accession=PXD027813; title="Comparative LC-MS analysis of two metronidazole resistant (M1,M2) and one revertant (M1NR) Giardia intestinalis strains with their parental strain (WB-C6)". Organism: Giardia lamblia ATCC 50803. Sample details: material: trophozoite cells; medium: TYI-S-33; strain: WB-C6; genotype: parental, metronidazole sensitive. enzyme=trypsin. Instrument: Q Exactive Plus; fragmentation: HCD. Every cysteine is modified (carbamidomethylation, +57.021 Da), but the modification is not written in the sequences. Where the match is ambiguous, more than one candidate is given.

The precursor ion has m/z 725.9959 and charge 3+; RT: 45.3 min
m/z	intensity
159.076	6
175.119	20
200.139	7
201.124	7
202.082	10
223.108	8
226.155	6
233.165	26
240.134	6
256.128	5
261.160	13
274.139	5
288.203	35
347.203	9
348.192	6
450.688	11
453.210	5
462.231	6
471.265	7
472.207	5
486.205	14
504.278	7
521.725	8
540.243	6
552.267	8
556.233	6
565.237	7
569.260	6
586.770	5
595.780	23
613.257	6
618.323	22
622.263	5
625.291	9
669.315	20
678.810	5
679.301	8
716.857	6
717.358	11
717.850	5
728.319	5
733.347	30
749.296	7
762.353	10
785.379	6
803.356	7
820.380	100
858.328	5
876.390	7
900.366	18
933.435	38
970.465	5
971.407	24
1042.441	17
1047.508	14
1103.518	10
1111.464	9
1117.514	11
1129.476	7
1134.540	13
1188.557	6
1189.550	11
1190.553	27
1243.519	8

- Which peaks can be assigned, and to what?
  175.119 = y1 +R; 288.203 = y2 +L; 504.278 = y4 +TD; 618.323 = y5 +N; 733.347 = y6 +D; 820.380 = y7 +S; 1047.508 = y9 +NL; 1134.540 = y10 +S; 453.210 = b4; 540.243 = b5 +S; 728.319 = b7 +ST; 900.366 = b9 +GD; 450.688 = b9++; 971.407 = b10 +A; 486.205 = b10++; 1042.441 = b11 +A; 521.725 = b11++; 1129.476 = b12 +S; 565.237 = b12++; 1243.519 = b13 +N; 622.263 = b13++; 678.810 = b14++ +L; 803.356 = y7-NH3; 1117.514 = y10-NH3; 1188.557 = y11-NH3; 1111.464 = b12-H2O; 556.233 = b12-H2O++; 613.257 = b13-H2O++; 201.124 = a2; 159.076 = internal-TG; 202.082 = internal-SN

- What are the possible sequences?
  LDSHSSTGDAASNLSDNTDLR
Confidence: firm, 99%

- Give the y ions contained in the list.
  y1, y2, y4, y5, y6, y7, y9 and y10.

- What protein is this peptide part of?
  Long chain fatty acid CoA ligase (GL50803_00113892, A8B690, Giardia intestinalis), residues 231 to 251.